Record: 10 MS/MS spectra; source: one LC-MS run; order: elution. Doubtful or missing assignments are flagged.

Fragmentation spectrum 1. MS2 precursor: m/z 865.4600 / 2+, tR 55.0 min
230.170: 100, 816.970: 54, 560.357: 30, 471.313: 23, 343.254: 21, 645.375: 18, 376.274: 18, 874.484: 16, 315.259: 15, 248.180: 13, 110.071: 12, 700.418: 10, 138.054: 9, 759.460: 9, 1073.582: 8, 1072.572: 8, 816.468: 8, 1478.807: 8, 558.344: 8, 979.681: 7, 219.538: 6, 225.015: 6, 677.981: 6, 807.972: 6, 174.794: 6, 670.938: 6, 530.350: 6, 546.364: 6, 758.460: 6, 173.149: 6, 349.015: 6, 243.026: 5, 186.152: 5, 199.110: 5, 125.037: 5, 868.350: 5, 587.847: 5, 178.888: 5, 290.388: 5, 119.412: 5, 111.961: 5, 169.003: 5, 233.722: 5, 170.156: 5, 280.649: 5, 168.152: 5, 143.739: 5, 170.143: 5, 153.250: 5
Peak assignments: tag ion (230.170) | a1 (315.259) | b1 (343.254) | y1 (376.274) | b2 (471.313) | a3 (530.350) | b3 (558.344) | y3 (560.357) | b4 (645.375) | y5-98 (700.418) | b5 (758.460) | p-98(2+) (816.468) | y7-98 (874.484) | b9-98 (1072.572) | b9-98 13C (1073.582)
Ranking:
#1 (+229.16)-IQSSLSSAS(+79.97)PSK(+229.16) 0.90
Precursor mass error: -0.6 ppm
Bond coverage: 7 of 11

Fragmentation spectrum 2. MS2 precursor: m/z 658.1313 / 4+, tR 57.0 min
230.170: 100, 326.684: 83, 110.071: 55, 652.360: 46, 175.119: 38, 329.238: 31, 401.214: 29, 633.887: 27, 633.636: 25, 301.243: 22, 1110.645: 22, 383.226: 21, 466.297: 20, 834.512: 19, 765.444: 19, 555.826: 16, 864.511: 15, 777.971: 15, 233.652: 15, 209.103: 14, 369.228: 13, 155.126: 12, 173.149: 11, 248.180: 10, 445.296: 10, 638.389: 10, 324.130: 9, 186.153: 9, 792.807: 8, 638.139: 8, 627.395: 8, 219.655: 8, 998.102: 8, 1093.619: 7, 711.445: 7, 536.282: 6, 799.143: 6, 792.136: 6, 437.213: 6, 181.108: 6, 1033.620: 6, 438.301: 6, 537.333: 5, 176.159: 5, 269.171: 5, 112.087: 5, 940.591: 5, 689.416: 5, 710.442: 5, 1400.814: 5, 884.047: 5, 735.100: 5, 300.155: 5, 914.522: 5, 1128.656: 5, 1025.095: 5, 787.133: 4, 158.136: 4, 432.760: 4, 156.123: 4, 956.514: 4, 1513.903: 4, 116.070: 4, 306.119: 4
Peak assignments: imm H (110.071) | imm R-17 (112.087) | y1 (175.119) | int. HA-28 (181.108) | int. HA (209.103) | tag ion (230.170) | b2(2+) (233.652) | b3(2+) (269.171) | int. ADL (300.155) | a1 (301.243) | int. HAD (324.130) | b4(2+) (326.684) | b1 (329.238) | b5(2+) (383.226) | y3 (401.214) | b6(2+) (432.760) | int. HADL (437.213) | a2 (438.301) | int. SK(+229.16) (445.296) | b2 (466.297) | b3 (537.333) | y8-98(2+) (555.826) | p-98(4+) (633.636) | p-98(4+) 13C (633.887) | b4 (652.360) | b9(2+) (711.445) | b5 (765.444) | y10-98(2+) (777.971) | y11-98(2+) (834.512) | b6 (864.511) | y12-98(2+) (884.047) | y6-98 (914.522) | y13-98(2+) (940.591) | y14-98(2+) (998.102) | y15-98(2+) (1033.620) | y8-98 (1110.645)
Ranking:
#1 (+229.16)-VHADLVISK(+229.16)PVSK(+229.16)S(+79.97)PER 0.85
#2 (+229.16)-VHADLVISK(+229.16)PVS(+79.97)K(+229.16)SPER 0.15
Precursor mass error: -0.4 ppm
Bond coverage: 9 of 16

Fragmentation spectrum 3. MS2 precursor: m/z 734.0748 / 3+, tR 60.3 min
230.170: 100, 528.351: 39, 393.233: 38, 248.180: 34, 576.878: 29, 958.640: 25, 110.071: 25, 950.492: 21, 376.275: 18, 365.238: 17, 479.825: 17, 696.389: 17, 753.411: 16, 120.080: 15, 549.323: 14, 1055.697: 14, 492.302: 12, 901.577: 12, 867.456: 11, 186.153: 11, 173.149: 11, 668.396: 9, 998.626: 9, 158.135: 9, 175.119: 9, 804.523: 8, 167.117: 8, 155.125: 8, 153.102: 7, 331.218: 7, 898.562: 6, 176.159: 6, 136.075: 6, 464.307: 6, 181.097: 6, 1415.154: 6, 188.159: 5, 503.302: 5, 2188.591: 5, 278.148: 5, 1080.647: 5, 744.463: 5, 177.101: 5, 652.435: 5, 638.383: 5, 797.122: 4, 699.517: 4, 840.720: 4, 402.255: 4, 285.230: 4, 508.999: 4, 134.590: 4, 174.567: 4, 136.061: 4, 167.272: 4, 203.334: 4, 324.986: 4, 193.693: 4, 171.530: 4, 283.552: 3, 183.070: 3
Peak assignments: imm F (120.080) | imm Y (136.075) | tag ion (230.170) | a1 (365.238) | y1 (376.275) | b1 (393.233) | a2 (464.307) | y4(2+) (479.825) | b2 (492.302) | y5(2+) (528.351) | b3 (549.323) | y6(2+) (576.878) | a4 (668.396) | b4 (696.389) | b5 (753.411) | b6 (867.456) | b7-98 (950.492) | y4 (958.640) | y5 (1055.697)
Ranking:
#1 (+229.16)-YVGFGNT(+79.97)PPPQK(+229.16)K(+229.16) 0.99
Precursor mass error: -1.6 ppm
Bond coverage: 10 of 12
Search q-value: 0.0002

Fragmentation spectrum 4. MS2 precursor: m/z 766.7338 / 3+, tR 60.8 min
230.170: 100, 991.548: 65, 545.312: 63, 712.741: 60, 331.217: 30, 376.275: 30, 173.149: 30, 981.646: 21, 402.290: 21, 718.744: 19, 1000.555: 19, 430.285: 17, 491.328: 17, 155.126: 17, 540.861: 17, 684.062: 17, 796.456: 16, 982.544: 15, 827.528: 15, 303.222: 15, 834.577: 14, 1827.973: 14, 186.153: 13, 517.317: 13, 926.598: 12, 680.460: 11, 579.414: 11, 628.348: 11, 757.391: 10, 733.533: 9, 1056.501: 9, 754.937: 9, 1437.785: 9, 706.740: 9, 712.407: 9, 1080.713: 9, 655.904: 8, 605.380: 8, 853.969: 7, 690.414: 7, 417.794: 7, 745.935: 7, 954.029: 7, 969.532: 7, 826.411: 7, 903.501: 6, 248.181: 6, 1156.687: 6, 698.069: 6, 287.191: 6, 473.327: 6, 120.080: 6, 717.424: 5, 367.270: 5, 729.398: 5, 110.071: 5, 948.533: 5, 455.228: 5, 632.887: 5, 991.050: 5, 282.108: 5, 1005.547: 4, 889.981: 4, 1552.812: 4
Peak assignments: imm F (120.080) | tag ion (230.170) | a1 (303.222) | b1 (331.217) | y2(2+) (367.270) | y1 (376.275) | a2 (402.290) | y3(2+) (417.794) | b2 (430.285) | y4(2+) (491.328) | a3 (517.317) | y5(2+) (540.861) | b3 (545.312) | y6(2+) (605.380) | b4-64 (628.348) | y7(2+) (655.904) | y8-98(2+) (690.414) | y2 (733.533) | y9-98(2+) (754.937) | b5-64 (757.391) | y3 (834.577) | y4 (981.646) | y5 (1080.713)
Ranking:
#1 (+229.16)-TVDM(+15.99)ES(+79.97)TEVFTK(+229.16)K(+229.16) 0.95
#2 (+229.16)-TVDM(+15.99)EST(+79.97)EVFTK(+229.16)K(+229.16) 0.05
Precursor mass error: -1.7 ppm
Bond coverage: 10 of 12
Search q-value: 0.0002

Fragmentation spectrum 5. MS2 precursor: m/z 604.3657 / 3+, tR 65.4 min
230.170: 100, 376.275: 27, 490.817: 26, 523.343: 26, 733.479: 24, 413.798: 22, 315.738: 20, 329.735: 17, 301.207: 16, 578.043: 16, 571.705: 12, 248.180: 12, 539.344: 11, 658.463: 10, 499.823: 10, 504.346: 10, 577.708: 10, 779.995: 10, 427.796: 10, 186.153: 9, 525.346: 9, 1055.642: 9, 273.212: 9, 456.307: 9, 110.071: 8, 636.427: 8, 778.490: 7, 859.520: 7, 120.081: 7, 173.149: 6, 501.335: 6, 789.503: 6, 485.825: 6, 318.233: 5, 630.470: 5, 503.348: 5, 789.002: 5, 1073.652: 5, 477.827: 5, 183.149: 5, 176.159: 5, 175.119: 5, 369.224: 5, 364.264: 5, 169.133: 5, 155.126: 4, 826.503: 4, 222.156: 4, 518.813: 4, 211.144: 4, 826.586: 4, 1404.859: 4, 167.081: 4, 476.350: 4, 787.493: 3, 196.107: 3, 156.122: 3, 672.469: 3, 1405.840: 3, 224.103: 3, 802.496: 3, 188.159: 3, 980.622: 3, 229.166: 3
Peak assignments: imm F (120.081) | tag ion (230.170) | a1 (273.212) | b1 (301.207) | b2(2+) (329.735) | y1 (376.275) | b4(2+) (427.796) | b5(2+) (456.307) | b6-98(2+) (490.817) | y2 (523.343) | b7-98(2+) (539.344) | p-98(3+) (571.705) | a2 (630.470) | y3 (636.427) | b2 (658.463) | y4 (733.479) | y5-98 (802.496) | y6-98 (859.520) | b6-98 (980.622) | y8-98 (1055.642)
Ranking:
#1 (+229.16)-AK(+229.16)PVGS(+79.97)PLFK(+229.16) 0.99
Precursor mass error: +1.4 ppm
Bond coverage: 8 of 9
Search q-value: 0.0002

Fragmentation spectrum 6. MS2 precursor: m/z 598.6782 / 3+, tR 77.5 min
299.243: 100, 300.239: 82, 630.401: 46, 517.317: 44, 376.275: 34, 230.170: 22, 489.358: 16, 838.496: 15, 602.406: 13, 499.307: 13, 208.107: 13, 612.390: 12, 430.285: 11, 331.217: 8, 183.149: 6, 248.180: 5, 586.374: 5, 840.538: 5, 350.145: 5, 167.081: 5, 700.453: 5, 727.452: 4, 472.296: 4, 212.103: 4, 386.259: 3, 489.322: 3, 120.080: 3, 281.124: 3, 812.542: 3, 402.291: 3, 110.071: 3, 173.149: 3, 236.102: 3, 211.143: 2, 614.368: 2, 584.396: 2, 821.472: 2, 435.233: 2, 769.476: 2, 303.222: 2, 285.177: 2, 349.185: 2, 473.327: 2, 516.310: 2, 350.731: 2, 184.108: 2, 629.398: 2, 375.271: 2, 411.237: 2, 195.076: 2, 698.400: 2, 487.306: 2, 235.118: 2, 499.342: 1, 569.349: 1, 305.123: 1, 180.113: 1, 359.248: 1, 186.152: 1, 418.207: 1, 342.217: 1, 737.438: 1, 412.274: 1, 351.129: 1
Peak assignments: tag ion (230.170) | a1 (303.222) | b1 (331.217) | y4-17(2+) (342.217) | y4(2+) (350.731) | y1-17 (359.248) | y1 (376.275) | a2 (402.291) | b2-18 (412.274) | b2 (430.285) | a3 (489.322) | y2 (489.358) | b3-18 (499.307) | b3 (517.317) | y3-17 (586.374) | a4 (602.406) | b4-18 (612.390) | b4 (630.401) | y4 (700.453) | b5 (727.452) | y5-98 (769.476) | a6 (812.542) | b6 (840.538)
Ranking:
#1 (+229.16)-TVSLPLSS(+79.97)PNIK(+229.16) 0.85
#2 (+229.16)-TVSLPLS(+79.97)SPNIK(+229.16) 0.15
Precursor mass error: +1.2 ppm
Bond coverage: 9 of 11

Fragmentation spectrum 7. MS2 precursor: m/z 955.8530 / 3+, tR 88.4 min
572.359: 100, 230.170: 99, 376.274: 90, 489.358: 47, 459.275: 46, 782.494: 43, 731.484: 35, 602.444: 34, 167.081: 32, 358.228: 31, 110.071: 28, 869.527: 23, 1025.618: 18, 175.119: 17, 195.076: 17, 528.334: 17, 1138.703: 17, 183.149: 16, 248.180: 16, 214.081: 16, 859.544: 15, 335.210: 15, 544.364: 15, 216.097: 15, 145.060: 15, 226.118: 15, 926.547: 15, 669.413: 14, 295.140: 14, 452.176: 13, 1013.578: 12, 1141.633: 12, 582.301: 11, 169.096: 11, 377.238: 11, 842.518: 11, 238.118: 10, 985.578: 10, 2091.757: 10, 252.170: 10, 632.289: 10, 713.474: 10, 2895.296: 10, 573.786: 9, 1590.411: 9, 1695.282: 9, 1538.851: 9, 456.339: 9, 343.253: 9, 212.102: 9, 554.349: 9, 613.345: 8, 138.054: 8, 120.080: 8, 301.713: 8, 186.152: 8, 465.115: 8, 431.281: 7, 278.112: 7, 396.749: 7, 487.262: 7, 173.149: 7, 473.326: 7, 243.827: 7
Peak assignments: int. SG (145.060) | int. SQ (216.097) | int. PQ (226.118) | tag ion (230.170) | b1 (358.228) | y1 (376.274) | a2 (431.281) | b2 (459.275) | y2 (489.358) | a3 (544.364) | b3-18 (554.349) | b3 (572.359) | y3 (602.444) | b4 (669.413) | y4-18 (713.474) | y4 (731.484) | b5 (782.494) | y5-17 (842.518) | y5 (859.544) | b6 (869.527) | b7 (926.547) | b8 (1013.578) | y7-98 (1025.618) | y8-98 (1138.703) | b9 (1141.633)
Ranking:
#1 (+229.16)-QTLPISGSQTGSSGVIS(+79.97)PQELLK(+229.16) 0.98
Precursor mass error: +2.4 ppm
Bond coverage: 14 of 22

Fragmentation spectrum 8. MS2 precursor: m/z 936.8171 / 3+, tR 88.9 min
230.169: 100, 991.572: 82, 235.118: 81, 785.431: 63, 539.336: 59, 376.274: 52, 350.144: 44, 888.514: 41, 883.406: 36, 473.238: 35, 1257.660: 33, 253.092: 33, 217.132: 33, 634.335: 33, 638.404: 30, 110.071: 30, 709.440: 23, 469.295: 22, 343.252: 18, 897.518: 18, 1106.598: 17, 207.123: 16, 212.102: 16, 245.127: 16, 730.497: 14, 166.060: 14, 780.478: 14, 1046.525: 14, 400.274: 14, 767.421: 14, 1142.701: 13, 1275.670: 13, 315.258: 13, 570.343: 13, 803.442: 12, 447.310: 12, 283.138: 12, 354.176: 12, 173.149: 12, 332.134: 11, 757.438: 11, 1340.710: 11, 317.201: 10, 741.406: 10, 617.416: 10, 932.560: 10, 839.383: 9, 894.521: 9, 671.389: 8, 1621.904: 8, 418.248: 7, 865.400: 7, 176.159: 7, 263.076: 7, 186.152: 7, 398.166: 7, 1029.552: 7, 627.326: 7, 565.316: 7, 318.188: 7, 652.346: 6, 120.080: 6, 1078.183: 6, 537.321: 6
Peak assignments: imm H (110.071) | imm F (120.080) | int. PH-28 (207.123) | int. NP (212.102) | int. PF-28 (217.132) | tag ion (230.169) | int. PH (235.118) | int. PF (245.127) | int. HD (253.092) | int. PNA (283.138) | a1 (315.258) | b1 (343.252) | int. PHD (350.144) | int. PNAA (354.176) | y1 (376.274) | int. DPNA (398.166) | b2 (400.274) | b3-98 (469.295) | int. PFLD (473.238) | y2 (539.336) | b4-98 (570.343) | y3 (638.404) | b5-98 (671.389) | y4 (709.440) | y5 (780.478) | b6-98 (785.431) | b6-18 (865.400) | b6 (883.406) | y6 (894.521) | y7 (991.572) | b8-98 (1029.552) | y8 (1106.598) | b10-98 (1257.660) | y10 (1340.710)
Ranking:
#1 (+229.16)-IGS(+79.97)TTNPFLDIPHDPNAAVYK(+229.16) 0.80
#2 (+229.16)-IGST(+79.97)TNPFLDIPHDPNAAVYK(+229.16) 0.15

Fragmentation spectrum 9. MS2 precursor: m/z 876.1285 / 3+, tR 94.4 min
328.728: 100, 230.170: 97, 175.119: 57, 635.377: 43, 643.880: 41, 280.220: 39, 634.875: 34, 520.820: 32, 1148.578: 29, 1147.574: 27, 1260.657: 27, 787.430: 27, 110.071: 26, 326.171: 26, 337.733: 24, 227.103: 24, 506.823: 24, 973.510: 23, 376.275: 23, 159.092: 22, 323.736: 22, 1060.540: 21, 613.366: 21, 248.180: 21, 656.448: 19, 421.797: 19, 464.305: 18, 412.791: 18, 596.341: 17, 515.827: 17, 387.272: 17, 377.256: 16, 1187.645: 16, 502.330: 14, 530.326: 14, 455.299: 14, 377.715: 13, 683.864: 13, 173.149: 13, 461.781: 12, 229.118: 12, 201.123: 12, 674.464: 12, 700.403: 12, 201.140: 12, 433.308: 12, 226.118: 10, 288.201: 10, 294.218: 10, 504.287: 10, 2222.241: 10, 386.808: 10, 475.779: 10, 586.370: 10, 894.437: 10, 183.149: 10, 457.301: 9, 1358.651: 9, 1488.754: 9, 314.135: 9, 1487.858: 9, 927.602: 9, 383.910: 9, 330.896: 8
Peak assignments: imm W (159.092) | y1 (175.119) | int. LS (201.123) | int. PE (227.103) | int. LD (229.118) | tag ion (230.170) | y2 (288.201) | b1(2+) (294.218) | int. SPE (314.135) | int. PEV (326.171) | b2-98(2+) (328.728) | b3-98(2+) (377.256) | b2(2+) (377.715) | y3 (387.272) | b5-98(2+) (455.299) | b4(2+) (475.779) | b5(2+) (504.287) | b6-98(2+) (520.820) | y5-17 (596.341) | y5 (613.366) | b8-98(2+) (634.875) | b8-98(2+) 13C (635.377) | b2-98 (656.448) | b8(2+) (683.864) | y6 (700.403) | y7 (787.430) | y8 (973.510) | y9 (1060.540) | y10 (1147.574) | y10 13C (1148.578) | y11 (1260.657) | y12-17 (1358.651)
Ranking:
#1 (+229.16)-K(+229.16)S(+79.97)PVGMLDLSSWSSPEVLR 0.99
Precursor mass error: -0.2 ppm
Bond coverage: 14 of 18
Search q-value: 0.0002

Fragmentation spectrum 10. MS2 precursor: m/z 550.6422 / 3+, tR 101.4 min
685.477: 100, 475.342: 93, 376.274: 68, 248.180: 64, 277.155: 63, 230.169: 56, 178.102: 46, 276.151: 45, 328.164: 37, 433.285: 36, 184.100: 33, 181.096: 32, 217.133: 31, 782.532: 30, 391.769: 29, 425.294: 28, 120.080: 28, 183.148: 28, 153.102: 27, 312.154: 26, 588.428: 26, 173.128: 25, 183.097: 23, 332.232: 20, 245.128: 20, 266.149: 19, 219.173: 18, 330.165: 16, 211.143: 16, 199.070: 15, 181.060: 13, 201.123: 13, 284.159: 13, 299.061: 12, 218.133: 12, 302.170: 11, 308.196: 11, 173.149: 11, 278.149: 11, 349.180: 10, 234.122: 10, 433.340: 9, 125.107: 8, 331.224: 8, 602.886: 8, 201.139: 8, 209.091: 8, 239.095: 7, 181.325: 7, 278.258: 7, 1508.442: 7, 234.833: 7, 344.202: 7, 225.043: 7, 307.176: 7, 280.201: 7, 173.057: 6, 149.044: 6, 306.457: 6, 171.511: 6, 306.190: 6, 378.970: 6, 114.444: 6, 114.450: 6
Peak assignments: imm F (120.080) | b2-18 (199.070) | tag ion (230.169) | a3 (302.170) | int. PPI (308.196) | b3-18 (312.154) | b3 (330.165) | y1 (376.274) | y5(2+) (391.769) | y6-98(2+) (433.285) | y2 (475.342) | y3 (588.428) | y4 (685.477) | y5 (782.532)
Ranking:
#1 (+42.01)-SSILPFT(+79.97)PPIVK(+229.16) 0.98
Precursor mass error: +0.2 ppm
Bond coverage: 6 of 11
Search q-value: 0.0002

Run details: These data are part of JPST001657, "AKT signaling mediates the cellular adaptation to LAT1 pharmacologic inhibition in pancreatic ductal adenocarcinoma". Sampled organism(s): Homo sapiens. The enzyme used for digestion was trypsin. Instrument | Q Exactive.